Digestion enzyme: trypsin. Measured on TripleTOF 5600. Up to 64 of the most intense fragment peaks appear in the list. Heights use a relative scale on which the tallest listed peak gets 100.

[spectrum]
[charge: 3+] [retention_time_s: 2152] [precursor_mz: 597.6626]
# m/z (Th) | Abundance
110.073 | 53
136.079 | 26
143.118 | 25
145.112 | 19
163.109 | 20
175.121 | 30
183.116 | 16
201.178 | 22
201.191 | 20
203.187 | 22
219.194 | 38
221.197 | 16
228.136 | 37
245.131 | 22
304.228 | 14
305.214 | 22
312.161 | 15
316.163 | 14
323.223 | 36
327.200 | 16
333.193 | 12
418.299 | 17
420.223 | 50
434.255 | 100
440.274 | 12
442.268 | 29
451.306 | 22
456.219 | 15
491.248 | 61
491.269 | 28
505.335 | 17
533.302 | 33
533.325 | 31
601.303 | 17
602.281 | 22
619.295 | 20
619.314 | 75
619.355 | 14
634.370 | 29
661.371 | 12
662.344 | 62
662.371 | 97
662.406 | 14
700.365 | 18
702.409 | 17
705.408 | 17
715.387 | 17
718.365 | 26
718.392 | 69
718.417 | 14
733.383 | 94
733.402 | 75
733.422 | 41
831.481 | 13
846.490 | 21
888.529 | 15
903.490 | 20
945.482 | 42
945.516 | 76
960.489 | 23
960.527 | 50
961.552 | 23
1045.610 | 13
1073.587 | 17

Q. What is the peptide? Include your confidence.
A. (itraq8)-EVEAIGGIVQASASR
Est. probability: 99%

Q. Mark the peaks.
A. 175.121: y1; 228.136: int VQ; 305.214: whole tag; 316.163: y3-NH3; 333.193: y3; 420.223: y4; 434.255: b1; 491.248: y5; 505.335: a2; 533.325: b2; 601.303: y6-H2O; 602.281: y6-NH3; 619.314: y6; 634.370: a3; 662.371: b3; 700.365: y7-H2O; 705.408: a4; 715.387: b4-H2O; 718.392: y7; 733.402: b4; 831.481: y8; 846.490: b5; 945.516: y10; 960.527: b7

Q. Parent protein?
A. Complex III subunit II (Ahy_B03g066122, A0A445A372), residues 144 to 158.

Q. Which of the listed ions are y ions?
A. y1, y3, y4, y5, y6, y7, y8 and y10.

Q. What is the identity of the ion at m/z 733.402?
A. The signal at m/z 733.402 corresponds to b4, namely the first 4 residues (EVEA), charge 1+.

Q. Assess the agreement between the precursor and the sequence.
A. Error in ppm: -10.1 (calculated m/z 597.6686).